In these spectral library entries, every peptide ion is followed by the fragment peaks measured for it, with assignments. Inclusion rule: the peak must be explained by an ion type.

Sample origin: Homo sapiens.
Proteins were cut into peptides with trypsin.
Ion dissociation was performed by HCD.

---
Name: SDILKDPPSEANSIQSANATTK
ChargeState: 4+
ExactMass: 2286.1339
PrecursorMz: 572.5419
ions:
- {Mz: 129.103, rel: 754, ann: "y1-H2O"}
- {Mz: 175.072, rel: 274, ann: "a2"}
- {Mz: 203.067, rel: 479, ann: "b2"}
- {Mz: 230.150, rel: 163, ann: "y2-H2O"}
- {Mz: 255.111, rel: 120, ann: "ANS-H2O internal"}
- {Mz: 273.119, rel: 171, ann: "ANS internal"}
- {Mz: 316.151, rel: 960, ann: "b3"}
- {Mz: 357.214, rel: 134, ann: "LKD internal"}
- {Mz: 401.708, rel: 130, ann: "y8-H2O^2"}
- {Mz: 429.235, rel: 323, ann: "b4"}
- {Mz: 470.299, rel: 226, ann: "DILK internal"}
- {Mz: 577.299, rel: 118, ann: "b11^2"}
- {Mz: 654.341, rel: 214, ann: "b6-H2O"}
- {Mz: 668.822, rel: 151, ann: "b13-H2O^2"}
- {Mz: 672.358, rel: 999, ann: "b6"}
- {Mz: 674.350, rel: 400, ann: "y7-H2O"}
- {Mz: 677.826, rel: 117, ann: "b13^2"}
- {Mz: 678.331, rel: 130, ann: "b13^2 isotope"}
- {Mz: 692.356, rel: 240, ann: "y7"}
- {Mz: 769.399, rel: 168, ann: "b7"}
- {Mz: 802.410, rel: 261, ann: "y8-H2O"}
- {Mz: 803.400, rel: 233, ann: "y8-NH3"}
- {Mz: 820.419, rel: 192, ann: "y8"}
- {Mz: 953.488, rel: 127, ann: "b9"}
- {Mz: 1082.527, rel: 168, ann: "b10"}
- {Mz: 1153.569, rel: 194, ann: "b11"}
Match probability: 99%

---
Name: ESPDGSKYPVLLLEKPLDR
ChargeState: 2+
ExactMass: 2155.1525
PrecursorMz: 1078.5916
ions:
- {Mz: 175.120, rel: 326, ann: "y1"}
- {Mz: 213.088, rel: 54, ann: "PD internal"}
- {Mz: 270.109, rel: 74, ann: "PDG internal"}
- {Mz: 357.144, rel: 90, ann: "SPDG internal"}
- {Mz: 423.302, rel: 16, ann: "PVLL internal"}
- {Mz: 436.222, rel: 46, ann: "GSKY internal"}
- {Mz: 468.174, rel: 16, ann: "b5-H2O"}
- {Mz: 485.240, rel: 198, ann: "PDGSK internal"}
- {Mz: 486.183, rel: 16, ann: "b5"}
- {Mz: 500.287, rel: 307, ann: "y4"}
- {Mz: 555.209, rel: 102, ann: "b6-H2O"}
- {Mz: 573.220, rel: 60, ann: "b6"}
- {Mz: 628.383, rel: 249, ann: "y5"}
- {Mz: 646.909, rel: 49, ann: "y11^2"}
- {Mz: 648.303, rel: 59, ann: "PDGSKY internal"}
- {Mz: 683.310, rel: 19, ann: "b7-H2O"}
- {Mz: 701.318, rel: 75, ann: "b7"}
- {Mz: 728.439, rel: 52, ann: "y12^2"}
- {Mz: 757.425, rel: 108, ann: "y6"}
- {Mz: 792.482, rel: 61, ann: "y13^2"}
- {Mz: 836.382, rel: 42, ann: "a8"}
- {Mz: 846.368, rel: 289, ann: "b8-H2O"}
- {Mz: 864.377, rel: 279, ann: "b8"}
- {Mz: 864.516, rel: 340, ann: "y15^2"}
- {Mz: 870.512, rel: 191, ann: "y7"}
- {Mz: 961.554, rel: 19, ann: "y17-H2O^2"}
- {Mz: 962.043, rel: 30, ann: "y17-NH3^2"}
- {Mz: 970.553, rel: 320, ann: "y17^2"}
- {Mz: 983.599, rel: 155, ann: "y8"}
- {Mz: 1014.074, rel: 126, ann: "y18^2"}
- {Mz: 1069.588, rel: 875, ann: "p-H2O^2"}
- {Mz: 1096.683, rel: 105, ann: "y9"}
- {Mz: 1173.600, rel: 38, ann: "b11"}
- {Mz: 1195.758, rel: 54, ann: "y10"}
- {Mz: 1268.661, rel: 17, ann: "b12-H2O"}
- {Mz: 1275.784, rel: 19, ann: "y11-NH3"}
- {Mz: 1286.681, rel: 41, ann: "b12"}
- {Mz: 1292.805, rel: 999, ann: "y11"}
- {Mz: 1399.755, rel: 19, ann: "b13"}
- {Mz: 1455.867, rel: 350, ann: "y12"}
- {Mz: 1528.813, rel: 30, ann: "b14"}
- {Mz: 1529.814, rel: 36, ann: "b14 isotope"}
- {Mz: 1583.952, rel: 65, ann: "y13"}
- {Mz: 1638.903, rel: 17, ann: "b15-H2O"}
- {Mz: 1656.901, rel: 44, ann: "b15"}
- {Mz: 1657.911, rel: 53, ann: "b15 isotope"}
- {Mz: 1965.065, rel: 50, ann: "b18-NH3"}
Match probability: 99%

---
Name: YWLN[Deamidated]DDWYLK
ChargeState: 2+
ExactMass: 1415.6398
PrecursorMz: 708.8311
ions:
- {Mz: 129.103, rel: 84, ann: "y1-H2O"}
- {Mz: 130.087, rel: 77, ann: "y1-NH3"}
- {Mz: 136.077, rel: 905, ann: "imm. Y"}
- {Mz: 147.114, rel: 102, ann: "y1"}
- {Mz: 159.093, rel: 374, ann: "imm. W"}
- {Mz: 229.120, rel: 26, ann: "LN[Deamidated] internal"}
- {Mz: 260.198, rel: 132, ann: "y2"}
- {Mz: 274.120, rel: 28, ann: "DW-CO internal"}
- {Mz: 302.115, rel: 90, ann: "DW internal"}
- {Mz: 322.157, rel: 999, ann: "a2"}
- {Mz: 346.090, rel: 63, ann: "N[Deamidated]DD internal"}
- {Mz: 350.152, rel: 604, ann: "b2"}
- {Mz: 417.143, rel: 119, ann: "DDW internal"}
- {Mz: 423.262, rel: 200, ann: "y3"}
- {Mz: 459.177, rel: 51, ann: "LN[Deamidated]DD internal"}
- {Mz: 463.239, rel: 38, ann: "b3"}
- {Mz: 465.179, rel: 76, ann: "DWY internal"}
- {Mz: 532.170, rel: 90, ann: "N[Deamidated]DDW internal"}
- {Mz: 580.205, rel: 51, ann: "DDWY internal"}
- {Mz: 609.343, rel: 269, ann: "y4"}
- {Mz: 693.295, rel: 26, ann: "b5"}
- {Mz: 724.373, rel: 138, ann: "y5"}
- {Mz: 780.324, rel: 27, ann: "a6"}
- {Mz: 790.309, rel: 36, ann: "b6-H2O"}
- {Mz: 808.322, rel: 90, ann: "b6"}
- {Mz: 839.398, rel: 123, ann: "y6"}
- {Mz: 954.426, rel: 257, ann: "y7"}
- {Mz: 1067.512, rel: 495, ann: "y8"}
Match probability: 98%